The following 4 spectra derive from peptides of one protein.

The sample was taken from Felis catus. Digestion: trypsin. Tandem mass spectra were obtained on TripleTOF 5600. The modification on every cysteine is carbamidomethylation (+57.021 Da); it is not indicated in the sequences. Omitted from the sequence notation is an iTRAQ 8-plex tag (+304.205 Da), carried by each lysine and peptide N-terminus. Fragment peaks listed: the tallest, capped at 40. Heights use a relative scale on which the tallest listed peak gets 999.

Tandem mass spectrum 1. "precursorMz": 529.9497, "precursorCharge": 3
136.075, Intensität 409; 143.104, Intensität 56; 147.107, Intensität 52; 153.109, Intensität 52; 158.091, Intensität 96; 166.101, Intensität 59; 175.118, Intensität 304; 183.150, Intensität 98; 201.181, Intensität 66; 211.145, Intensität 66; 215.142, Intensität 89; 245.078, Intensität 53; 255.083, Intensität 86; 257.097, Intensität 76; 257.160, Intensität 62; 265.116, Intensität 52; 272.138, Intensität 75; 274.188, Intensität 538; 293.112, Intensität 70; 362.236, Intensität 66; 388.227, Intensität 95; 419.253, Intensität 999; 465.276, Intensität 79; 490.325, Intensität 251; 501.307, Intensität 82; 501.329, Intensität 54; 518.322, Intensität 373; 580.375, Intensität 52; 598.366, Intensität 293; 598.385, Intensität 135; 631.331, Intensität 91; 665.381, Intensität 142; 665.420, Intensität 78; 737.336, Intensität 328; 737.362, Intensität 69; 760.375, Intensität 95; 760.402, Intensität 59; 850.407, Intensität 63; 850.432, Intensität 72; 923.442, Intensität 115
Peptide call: NVFYELEDVR
Posterior probability: 0.99
Fragment matches:
- 136.075: Imm-Y
- 158.091: y1-17
- 175.118: y1
- 257.160: y2-17
- 265.116: YE-28 internal
- 274.188: y2
- 293.112: YE internal
- 419.253: b1
- 490.325: a2
- 518.322: b2
- 631.331: y5
- 665.381: b3
- 760.375: y6
- 923.442: y7

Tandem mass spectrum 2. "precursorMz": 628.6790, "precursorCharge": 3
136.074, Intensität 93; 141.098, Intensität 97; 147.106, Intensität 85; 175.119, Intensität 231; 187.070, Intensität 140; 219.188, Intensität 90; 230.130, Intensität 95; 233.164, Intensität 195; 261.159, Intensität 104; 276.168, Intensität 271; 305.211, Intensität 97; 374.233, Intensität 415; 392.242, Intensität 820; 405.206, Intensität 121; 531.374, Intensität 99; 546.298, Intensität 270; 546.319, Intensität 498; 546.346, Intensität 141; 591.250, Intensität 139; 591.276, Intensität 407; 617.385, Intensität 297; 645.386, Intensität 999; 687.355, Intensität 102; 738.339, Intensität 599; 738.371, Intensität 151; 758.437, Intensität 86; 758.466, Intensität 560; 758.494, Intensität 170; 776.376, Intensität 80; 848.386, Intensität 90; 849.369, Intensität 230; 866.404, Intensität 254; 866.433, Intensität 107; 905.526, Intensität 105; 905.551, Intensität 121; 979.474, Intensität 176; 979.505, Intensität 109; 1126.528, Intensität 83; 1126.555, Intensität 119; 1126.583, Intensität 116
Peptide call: SPGVLFLQFGEETR
Posterior probability: 0.99
Fragment matches:
- 175.119: y1
- 187.070: GE internal
- 233.164: LF-28 internal
- 261.159: LF internal
- 276.168: y2
- 305.211: intact tag
- 392.242: b1
- 405.206: y3
- 546.319: b3
- 591.276: y5
- 645.386: b4
- 738.339: y6
- 738.371: y13-17^2
- 758.466: b5
- 848.386: y7-18
- 849.369: y7-17
- 866.404: y7
- 905.551: b6
- 979.474: y8
- 1126.555: y9

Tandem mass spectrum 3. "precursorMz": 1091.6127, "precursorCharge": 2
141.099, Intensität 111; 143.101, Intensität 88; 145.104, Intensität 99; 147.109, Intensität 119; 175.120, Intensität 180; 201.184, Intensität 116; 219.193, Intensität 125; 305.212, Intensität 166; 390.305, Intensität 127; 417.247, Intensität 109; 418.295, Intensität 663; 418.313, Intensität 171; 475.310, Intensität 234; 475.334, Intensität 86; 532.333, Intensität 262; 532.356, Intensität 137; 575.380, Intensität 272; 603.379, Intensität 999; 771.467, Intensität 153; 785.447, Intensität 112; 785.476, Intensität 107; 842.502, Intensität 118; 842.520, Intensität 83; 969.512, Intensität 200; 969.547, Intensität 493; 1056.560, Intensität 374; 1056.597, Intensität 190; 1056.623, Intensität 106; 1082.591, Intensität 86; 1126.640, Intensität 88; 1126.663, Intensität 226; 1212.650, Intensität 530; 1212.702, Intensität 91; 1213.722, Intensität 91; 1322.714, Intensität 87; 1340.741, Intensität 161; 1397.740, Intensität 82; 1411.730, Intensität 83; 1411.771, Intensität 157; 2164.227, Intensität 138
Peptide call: LGGAPAAQGVSPSPSAILER
Posterior probability: 0.99
Fragment matches:
- 175.120: y1
- 305.212: intact tag
- 390.305: a1
- 417.247: y3
- 418.295: b1
- 475.310: b2
- 532.333: b3
- 575.380: a4
- 603.379: b4
- 771.467: b6
- 785.447: y7
- 842.502: b7
- 969.547: y9
- 1056.560: y10
- 1082.591: precursor-18^2
- 1126.663: b10
- 1212.650: y12
- 1322.714: y13-18
- 1340.741: y13
- 1411.771: y14

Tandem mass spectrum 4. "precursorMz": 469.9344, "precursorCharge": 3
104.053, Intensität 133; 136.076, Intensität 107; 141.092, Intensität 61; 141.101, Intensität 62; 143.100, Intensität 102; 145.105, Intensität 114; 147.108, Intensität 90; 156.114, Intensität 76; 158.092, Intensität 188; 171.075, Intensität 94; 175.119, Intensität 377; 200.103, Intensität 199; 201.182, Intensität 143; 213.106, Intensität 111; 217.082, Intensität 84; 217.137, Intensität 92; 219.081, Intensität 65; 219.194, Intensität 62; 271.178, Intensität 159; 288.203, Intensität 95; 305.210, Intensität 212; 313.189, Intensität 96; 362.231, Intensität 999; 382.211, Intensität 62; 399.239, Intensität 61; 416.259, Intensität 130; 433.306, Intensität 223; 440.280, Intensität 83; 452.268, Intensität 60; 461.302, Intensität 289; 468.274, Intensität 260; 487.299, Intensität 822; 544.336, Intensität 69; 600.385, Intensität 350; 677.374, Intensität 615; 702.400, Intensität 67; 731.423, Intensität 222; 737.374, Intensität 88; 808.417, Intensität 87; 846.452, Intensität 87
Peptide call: GVTDMLAQIR
Posterior probability: 0.99
Fragment matches:
- 104.053: Imm-M
- 158.092: y1-17
- 175.119: y1
- 200.103: AQ internal
- 217.082: TD internal
- 271.178: y2-17
- 288.203: y2
- 305.210: intact tag
- 313.189: LAQ internal
- 362.231: b1
- 399.239: y3-17
- 416.259: y3
- 433.306: a2
- 461.302: b2
- 487.299: y4
- 544.336: b3-18
- 600.385: y5
- 677.374: b4
- 731.423: y6
- 808.417: b5
- 846.452: y7

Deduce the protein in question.
SRC kinase signaling inhibitor 1 (SRCIN1, A0ABI7YIY5).